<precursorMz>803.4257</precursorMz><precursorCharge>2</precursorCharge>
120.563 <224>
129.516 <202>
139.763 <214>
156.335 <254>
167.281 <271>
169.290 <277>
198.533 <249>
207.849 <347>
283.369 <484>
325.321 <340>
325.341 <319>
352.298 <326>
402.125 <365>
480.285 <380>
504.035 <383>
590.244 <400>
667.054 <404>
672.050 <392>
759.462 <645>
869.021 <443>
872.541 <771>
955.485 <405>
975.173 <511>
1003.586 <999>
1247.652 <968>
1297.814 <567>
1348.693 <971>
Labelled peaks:
  759.462 y7
  872.541 y8
  1003.586 y9
  1247.652 y11
  1348.693 y12
Putative peptide: SGITDEMLDSLIALK (probable)
Chemical formula: C69H120N16O25S; Mass error: +2.3 ppm; Intensity explained: 36%; Cleavages seen: 5 of 14; Order taken from the database: S1-I3, D5-E6, D9-K15

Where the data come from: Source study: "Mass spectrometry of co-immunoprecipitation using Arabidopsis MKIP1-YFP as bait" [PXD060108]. Source species: Arabidopsis thaliana. Sample details: strain: Col-0; extract: anti-YFP co-immunoprecipitate. Protein digestion was performed with trypsin. Spectra were acquired on Q Exactive. These are deconvoluted peaks, so an ion of higher charge, the precursor included, can appear at its 1+ m/z.